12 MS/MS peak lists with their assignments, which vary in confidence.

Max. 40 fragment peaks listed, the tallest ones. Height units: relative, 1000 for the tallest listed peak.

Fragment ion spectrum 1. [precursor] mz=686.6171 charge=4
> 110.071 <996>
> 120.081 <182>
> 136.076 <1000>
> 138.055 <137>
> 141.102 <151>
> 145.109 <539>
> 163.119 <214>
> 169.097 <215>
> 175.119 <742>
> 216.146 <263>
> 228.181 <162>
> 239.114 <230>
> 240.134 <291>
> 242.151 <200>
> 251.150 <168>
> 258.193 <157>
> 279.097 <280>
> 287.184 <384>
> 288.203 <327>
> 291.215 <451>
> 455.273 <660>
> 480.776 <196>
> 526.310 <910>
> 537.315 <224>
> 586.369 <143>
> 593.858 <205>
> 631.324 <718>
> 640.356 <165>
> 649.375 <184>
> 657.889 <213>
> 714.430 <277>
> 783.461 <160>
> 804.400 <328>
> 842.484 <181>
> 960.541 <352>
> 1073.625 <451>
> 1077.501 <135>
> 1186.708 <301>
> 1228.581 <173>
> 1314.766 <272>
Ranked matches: {"(+144.10)-AAPAAYDASDTHLQILGK(+144.10)PVMER as its M+1 isotope": "near certain"}
Peak identities:
136.08 → Imm-Y
110.07 → Imm-H
526.31 → b5
175.12 → y1
631.32 → y5
455.27 → b4
145.11 → whole tag
1073.63 → y8
287.18 → b2
960.54 → y7
804.40 → b7
1186.71 → y9
240.13 → APA internal
279.10 → YD internal
714.43 → y11^2
1314.77 → y10
216.15 → b1
239.11 → TH internal
537.32 → y8^2
169.10 → AP internal
657.89 → y10^2
593.86 → y9^2
242.15 → LQ internal
480.78 → y7^2
649.38 → y10-17^2
251.15 → HL internal
141.10 → AP-28 internal
1077.50 → b10

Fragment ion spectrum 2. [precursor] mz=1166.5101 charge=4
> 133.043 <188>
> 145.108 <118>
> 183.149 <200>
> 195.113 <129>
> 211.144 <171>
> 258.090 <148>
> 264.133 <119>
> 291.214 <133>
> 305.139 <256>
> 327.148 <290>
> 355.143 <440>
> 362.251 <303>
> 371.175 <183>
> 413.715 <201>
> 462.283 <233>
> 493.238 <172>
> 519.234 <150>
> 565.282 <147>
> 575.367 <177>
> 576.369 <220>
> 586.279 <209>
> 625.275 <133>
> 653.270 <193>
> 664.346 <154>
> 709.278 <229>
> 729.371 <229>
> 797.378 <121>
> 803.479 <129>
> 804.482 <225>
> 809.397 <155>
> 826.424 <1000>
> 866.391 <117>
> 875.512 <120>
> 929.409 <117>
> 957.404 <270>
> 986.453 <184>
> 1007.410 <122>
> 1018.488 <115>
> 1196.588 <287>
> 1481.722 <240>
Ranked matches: {"(+144.10)-C(+57.02)PPSPNC(+57.02)PPC(+57.02)PPC(+57.02)PPC(+57.02)PLVC(+57.02)QSQC(+57.02)STPTSPLC(+57.02)PPLC(+57.02)SPR as its M+2 isotope": "likely", "(+144.10)-C(+57.02)PPSPNC(+57.02)PPC(+57.02)PPC(+57.02)PPC(+57.02)PLVC(+57.02)Q(+0.98)SQC(+57.02)STPTSPLC(+57.02)PPLC(+57.02)SPR as its M+1 isotope": "long shot", "(+144.10)-C(+57.02)PPSPNC(+57.02)PPC(+57.02)PPC(+57.02)PPC(+57.02)PLVC(+57.02)QSQ(+0.98)C(+57.02)STPTSPLC(+57.02)PPLC(+57.02)SPR as its M+1 isotope": "long shot"}
Either deamidation, or the instrument picked a heavier isotope.
Peak identities for the leading candidate:
826.42 → y7
355.14 → C(+57.02)PP internal
1196.59 → y10
957.40 → b7
305.14 → b1
1481.72 → y13
709.28 → PPC(+57.02)PPC(+57.02) internal
729.37 → y6
586.28 → b4
413.72 → y7^2
653.27 → PPSPNC(+57.02) internal
133.04 → Imm-C(cam)
986.45 → y8
371.18 → C(+57.02)PL internal
493.24 → PPSPN internal
809.40 → y7-17
664.35 → PPC(+57.02)PLV internal
519.23 → y4
565.28 → PPC(+57.02)PL internal
797.38 → b6
145.11 → whole tag
929.41 → a7

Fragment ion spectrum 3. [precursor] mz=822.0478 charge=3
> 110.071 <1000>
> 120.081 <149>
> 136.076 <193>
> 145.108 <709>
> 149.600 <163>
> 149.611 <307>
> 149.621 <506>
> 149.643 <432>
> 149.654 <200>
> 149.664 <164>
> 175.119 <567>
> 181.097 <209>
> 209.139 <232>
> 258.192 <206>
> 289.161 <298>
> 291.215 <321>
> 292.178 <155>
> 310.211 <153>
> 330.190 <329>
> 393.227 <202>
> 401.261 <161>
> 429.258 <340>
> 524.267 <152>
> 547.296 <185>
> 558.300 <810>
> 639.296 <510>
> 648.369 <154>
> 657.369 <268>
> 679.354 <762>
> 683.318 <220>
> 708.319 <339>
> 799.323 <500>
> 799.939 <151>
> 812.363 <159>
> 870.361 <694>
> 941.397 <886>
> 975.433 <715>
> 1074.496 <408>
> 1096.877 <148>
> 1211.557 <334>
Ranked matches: {"(+144.10)-FTMDC(+57.02)AAPTIHVYEQHENR as its M+1 isotope": "near certain"}
Peak identities:
110.07 → Imm-H
941.40 → b7
975.43 → y7
145.11 → whole tag
870.36 → b6
175.12 → y1
639.30 → b4
799.32 → b5
1074.50 → y8
1211.56 → y9
289.16 → y2
683.32 → y5
393.23 → b2
136.08 → Imm-Y
812.36 → y6
292.18 → b1
524.27 → b3
120.08 → Imm-F

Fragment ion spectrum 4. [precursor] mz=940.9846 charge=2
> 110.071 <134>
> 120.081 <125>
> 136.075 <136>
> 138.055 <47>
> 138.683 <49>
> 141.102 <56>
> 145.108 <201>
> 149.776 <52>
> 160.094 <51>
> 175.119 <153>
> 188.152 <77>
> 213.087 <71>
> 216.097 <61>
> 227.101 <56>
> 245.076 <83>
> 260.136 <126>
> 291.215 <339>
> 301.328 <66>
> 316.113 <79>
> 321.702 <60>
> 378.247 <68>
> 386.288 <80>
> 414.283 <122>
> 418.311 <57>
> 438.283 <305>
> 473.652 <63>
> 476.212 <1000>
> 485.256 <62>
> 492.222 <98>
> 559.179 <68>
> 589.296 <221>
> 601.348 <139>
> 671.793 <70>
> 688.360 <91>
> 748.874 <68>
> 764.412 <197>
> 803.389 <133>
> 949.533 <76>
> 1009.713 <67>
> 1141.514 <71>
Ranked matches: {"(+144.10)-DTDIVDEAIYYFK(+144.10) as its M+1 isotope": "near certain"}
Peak identities:
476.21 → b3
291.22 → y1
438.28 → y2
589.30 → b4
145.11 → whole tag
764.41 → y4
601.35 → y3
136.08 → Imm-Y
803.39 → b6
260.14 → b1
120.08 → Imm-F
688.36 → b5
245.08 → DE internal
316.11 → DEA internal

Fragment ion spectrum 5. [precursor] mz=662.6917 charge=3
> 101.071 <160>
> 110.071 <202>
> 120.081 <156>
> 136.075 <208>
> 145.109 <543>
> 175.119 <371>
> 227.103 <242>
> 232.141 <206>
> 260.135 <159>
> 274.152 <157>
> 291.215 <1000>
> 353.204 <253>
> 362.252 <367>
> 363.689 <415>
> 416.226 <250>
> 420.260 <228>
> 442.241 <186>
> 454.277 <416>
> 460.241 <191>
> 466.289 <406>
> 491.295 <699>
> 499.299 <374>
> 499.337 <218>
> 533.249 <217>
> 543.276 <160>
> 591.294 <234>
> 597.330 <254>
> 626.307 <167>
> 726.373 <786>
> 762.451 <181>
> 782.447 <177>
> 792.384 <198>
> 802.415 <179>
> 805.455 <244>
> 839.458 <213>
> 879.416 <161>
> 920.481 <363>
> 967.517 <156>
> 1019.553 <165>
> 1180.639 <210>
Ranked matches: {"(+144.10)-AHLMEIQVN(+0.98)GGTVAEK(+144.10)": "very likely"}
Peak identities:
291.22 → y1
726.37 → b5
491.30 → y3
145.11 → whole tag
363.69 → b5^2
466.29 → b3
920.48 → y8
597.33 → b4
353.20 → b2
805.46 → y7
420.26 → y2
839.46 → b6
110.07 → Imm-H
1019.55 → y9
101.07 → Imm-Q
967.52 → b7

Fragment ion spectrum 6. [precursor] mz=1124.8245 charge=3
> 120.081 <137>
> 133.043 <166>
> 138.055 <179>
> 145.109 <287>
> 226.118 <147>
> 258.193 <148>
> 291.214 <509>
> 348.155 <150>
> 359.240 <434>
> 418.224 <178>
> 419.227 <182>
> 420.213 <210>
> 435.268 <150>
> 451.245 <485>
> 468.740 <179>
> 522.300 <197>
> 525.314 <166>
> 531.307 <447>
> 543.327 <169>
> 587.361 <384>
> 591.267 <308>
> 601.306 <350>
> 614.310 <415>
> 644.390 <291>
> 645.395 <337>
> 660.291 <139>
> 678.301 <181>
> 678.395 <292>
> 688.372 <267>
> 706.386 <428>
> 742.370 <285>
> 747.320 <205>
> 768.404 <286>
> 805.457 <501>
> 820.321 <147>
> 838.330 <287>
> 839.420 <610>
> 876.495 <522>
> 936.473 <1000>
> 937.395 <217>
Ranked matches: {"(+144.10)-GC(+57.02)TQSC(+57.02)VC(+57.02)TGGSIQC(+57.02)LSFQC(+57.02)PPGAYC(+57.02)K(+144.10) as its M+1 isotope": "very likely"}
Peak identities:
936.47 → y7
839.42 → y6
291.21 → y1
451.25 → y2
614.31 → y3
591.27 → b4
838.33 → b6
145.11 → whole tag
742.37 → y5
937.40 → b7
420.21 → y6^2
678.30 → b5
468.74 → y7^2
133.04 → Imm-C(cam)
820.32 → b6-18
226.12 → PGA internal
660.29 → b5-18
120.08 → Imm-F

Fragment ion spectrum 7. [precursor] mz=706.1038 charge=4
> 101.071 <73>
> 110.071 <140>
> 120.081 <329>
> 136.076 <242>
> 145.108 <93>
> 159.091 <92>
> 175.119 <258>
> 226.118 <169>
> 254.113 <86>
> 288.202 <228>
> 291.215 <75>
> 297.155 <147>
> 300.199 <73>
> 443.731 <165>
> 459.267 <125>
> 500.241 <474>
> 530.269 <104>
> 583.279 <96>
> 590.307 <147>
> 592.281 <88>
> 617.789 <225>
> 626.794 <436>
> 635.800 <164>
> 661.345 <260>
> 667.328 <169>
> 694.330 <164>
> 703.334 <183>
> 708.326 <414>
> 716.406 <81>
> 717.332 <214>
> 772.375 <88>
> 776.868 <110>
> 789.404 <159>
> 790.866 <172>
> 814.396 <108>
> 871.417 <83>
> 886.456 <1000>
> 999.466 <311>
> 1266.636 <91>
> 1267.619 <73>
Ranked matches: {"(+144.10)-EQQHFGQPSSYFLQLPQAMGLNR as its M+1 isotope": "very likely", "(+144.10)-EQQHFGQPSSYFLQ(+0.98)LPQAMGLNR": "long shot"}
Either deamidation, or the instrument picked a heavier isotope.
Peak identities for the leading candidate:
886.46 → y8
500.24 → b7^2
626.79 → b10-18^2
708.33 → b11-18^2
120.08 → Imm-F
661.35 → y6
175.12 → y1
136.08 → Imm-Y
717.33 → b11^2
790.87 → b12^2
226.12 → QP internal
667.33 → b4
443.73 → y8^2
635.80 → b10^2
789.40 → y7
297.16 → PQA internal
590.31 → y5
110.07 → Imm-H
459.27 → y4
814.40 → b5
530.27 → b3
583.28 → b9-18^2
145.11 → whole tag
1266.64 → b21^2
772.38 → y7-17
592.28 → b9^2
871.42 → b6
101.07 → Imm-Q

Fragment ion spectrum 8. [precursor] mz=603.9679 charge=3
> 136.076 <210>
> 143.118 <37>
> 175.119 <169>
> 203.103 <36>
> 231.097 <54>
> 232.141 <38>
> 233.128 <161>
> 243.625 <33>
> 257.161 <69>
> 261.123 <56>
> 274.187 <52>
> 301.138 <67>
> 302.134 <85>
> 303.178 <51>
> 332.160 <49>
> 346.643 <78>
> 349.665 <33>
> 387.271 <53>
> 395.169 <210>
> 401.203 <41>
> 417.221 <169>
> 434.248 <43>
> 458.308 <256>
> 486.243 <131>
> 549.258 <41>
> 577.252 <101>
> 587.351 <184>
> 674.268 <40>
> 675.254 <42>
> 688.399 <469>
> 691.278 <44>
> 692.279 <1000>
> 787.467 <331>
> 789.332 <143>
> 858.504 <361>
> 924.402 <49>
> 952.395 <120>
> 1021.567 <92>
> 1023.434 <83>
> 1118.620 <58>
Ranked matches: {"(+144.10)-SANC(+57.02)DPYAVTEAIVR": "near certain"}
Peak identities:
692.28 → b5
688.40 → y6
858.50 → y8
787.47 → y7
458.31 → y4
136.08 → Imm-Y
587.35 → y5
175.12 → y1
417.22 → b3
233.13 → PY-28 internal
789.33 → b6
952.40 → b7
577.25 → b4
1021.57 → y9
302.13 → TEA internal
1023.43 → b8
257.16 → y2-17
1118.62 → y10
261.12 → PY internal
231.10 → TE internal
387.27 → y3
274.19 → y2
303.18 → b2
332.16 → PYA internal
924.40 → a7
675.25 → b5-17
549.26 → a4
401.20 → AVTE internal
674.27 → b5-18
232.14 → b1
203.10 → TE-28 internal

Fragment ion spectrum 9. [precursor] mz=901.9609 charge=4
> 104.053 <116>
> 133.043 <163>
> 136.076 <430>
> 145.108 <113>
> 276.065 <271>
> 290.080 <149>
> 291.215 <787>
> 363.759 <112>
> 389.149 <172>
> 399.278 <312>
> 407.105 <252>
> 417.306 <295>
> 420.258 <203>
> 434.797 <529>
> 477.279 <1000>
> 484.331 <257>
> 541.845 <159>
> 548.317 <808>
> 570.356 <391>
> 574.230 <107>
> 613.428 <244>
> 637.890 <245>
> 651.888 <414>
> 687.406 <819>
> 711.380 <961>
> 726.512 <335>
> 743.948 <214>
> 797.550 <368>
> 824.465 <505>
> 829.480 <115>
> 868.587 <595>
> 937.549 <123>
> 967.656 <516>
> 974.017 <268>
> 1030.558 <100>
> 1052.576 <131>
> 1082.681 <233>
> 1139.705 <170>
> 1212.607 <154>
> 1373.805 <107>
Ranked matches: {"(+144.10)-K(+144.10)PVIAAVN(+0.98)GYALGGGC(+57.02)ELAMMC(+57.02)DIIYAGEK(+144.10)": "near certain"}
Peak identities:
477.28 → y3
711.38 → y5
687.41 → b11^2
548.32 → y4
291.22 → y1
868.59 → b6
434.80 → b6^2
967.66 → b7
824.47 → y6
136.08 → Imm-Y
651.89 → b10^2
570.36 → b9^2
797.55 → b5
726.51 → b4
399.28 → b5^2
417.31 → b1
276.07 → C(+57.02)D internal
974.02 → b17^2
484.33 → b7^2
407.11 → MC(+57.02)D internal
613.43 → b3
1082.68 → b8
743.95 → b12^2
420.26 → y2
389.15 → C(+57.02)DI internal
1139.71 → b9
133.04 → Imm-C(cam)
541.85 → b8^2
1212.61 → y9
290.08 → C(+57.02)E internal
1052.58 → y8
937.55 → y7
104.05 → Imm-M
829.48 → b15^2
145.11 → whole tag
363.76 → b4^2
1373.81 → b11
1030.56 → b18^2

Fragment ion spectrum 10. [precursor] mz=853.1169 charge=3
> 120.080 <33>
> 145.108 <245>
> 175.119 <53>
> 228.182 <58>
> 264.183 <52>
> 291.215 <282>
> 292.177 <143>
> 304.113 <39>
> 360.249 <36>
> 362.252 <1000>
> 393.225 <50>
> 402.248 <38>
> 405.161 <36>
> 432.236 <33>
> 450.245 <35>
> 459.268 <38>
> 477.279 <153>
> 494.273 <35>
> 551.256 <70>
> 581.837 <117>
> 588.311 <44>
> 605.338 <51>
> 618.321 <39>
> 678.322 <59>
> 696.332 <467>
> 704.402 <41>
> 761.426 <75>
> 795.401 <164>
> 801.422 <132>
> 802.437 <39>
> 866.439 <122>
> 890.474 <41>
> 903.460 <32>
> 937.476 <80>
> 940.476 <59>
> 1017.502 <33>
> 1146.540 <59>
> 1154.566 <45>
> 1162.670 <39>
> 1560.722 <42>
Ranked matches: {"(+144.10)-FTTSDVAAIETDK(+144.10)EGVQN(+0.98)AK(+144.10)": "near certain"}
Peak identities:
362.25 → y2
696.33 → b5
291.22 → y1
145.11 → whole tag
795.40 → b6
477.28 → y3
292.18 → b1
866.44 → b7
581.84 → y8^2
937.48 → b8
761.43 → y6
678.32 → b5-18
264.18 → a1
605.34 → y4
393.23 → b2
588.31 → y4-17
890.47 → y7
704.40 → y5
618.32 → ETDK(+144.10) internal
1162.67 → y8
304.11 → TSD internal
459.27 → y3-18
402.25 → K(+144.10)E internal
405.16 → TTSD internal
494.27 → b3
120.08 → Imm-F

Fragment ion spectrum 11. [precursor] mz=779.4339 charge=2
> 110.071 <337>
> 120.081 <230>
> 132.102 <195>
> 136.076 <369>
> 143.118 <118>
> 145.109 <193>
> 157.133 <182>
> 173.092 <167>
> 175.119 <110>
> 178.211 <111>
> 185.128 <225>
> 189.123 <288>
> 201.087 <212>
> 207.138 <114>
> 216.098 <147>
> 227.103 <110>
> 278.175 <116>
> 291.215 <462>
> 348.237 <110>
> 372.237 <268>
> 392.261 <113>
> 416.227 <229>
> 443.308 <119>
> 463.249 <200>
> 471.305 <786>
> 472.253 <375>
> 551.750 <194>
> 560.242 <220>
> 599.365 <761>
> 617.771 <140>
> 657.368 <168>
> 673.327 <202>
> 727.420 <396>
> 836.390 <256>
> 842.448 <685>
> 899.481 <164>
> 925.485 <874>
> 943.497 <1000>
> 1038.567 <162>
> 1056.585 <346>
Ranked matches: {"(+144.10)-IGGVQQDTILAEGL": "near certain"}
Peak identities:
943.50 → b8
925.49 → b8-18
471.31 → b4
599.37 → b5
842.45 → b7
727.42 → b6
1056.59 → b9
189.12 → y2
372.24 → b3
185.13 → LA internal
201.09 → AE internal
132.10 → y1
145.11 → whole tag
157.13 → LA-28 internal
173.09 → AE-28 internal
1038.57 → b9-18
443.31 → a4

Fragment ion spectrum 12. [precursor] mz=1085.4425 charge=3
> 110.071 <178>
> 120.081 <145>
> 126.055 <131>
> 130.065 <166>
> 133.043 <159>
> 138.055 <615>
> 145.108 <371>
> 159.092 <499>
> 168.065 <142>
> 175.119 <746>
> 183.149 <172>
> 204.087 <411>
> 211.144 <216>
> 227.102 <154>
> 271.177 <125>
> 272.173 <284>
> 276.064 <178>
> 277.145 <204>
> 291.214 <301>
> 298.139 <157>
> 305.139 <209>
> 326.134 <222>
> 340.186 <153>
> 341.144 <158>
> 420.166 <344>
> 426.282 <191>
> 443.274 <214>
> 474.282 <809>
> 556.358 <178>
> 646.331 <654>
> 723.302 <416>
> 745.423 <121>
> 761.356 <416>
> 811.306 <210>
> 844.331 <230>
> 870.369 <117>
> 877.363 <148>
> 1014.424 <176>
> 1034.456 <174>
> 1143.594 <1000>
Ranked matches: {"(+144.10)-C(+57.02)DFEDNSRPFC(+57.02)DWSQMSADDGDWIR as its M+1 isotope": "very likely"}
Peak identities:
474.28 → y3
175.12 → y1
646.33 → y5
159.09 → Imm-W
761.36 → y6
145.11 → whole tag
420.17 → b2
844.33 → b12^2
811.31 → b5
305.14 → b1
277.15 → a1
276.06 → C(+57.02)D internal
1034.46 → y9
133.04 → Imm-C(cam)
120.08 → Imm-F
271.18 → y2-17

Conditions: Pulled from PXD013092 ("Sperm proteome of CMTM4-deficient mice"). Species of origin: Mus musculus. Recorded for this sample: material: sperm; itraq mix: Cmtm4 knockout and wild type. The enzyme used for digestion was trypsin. Measurements were performed with Q Exactive as the instrument.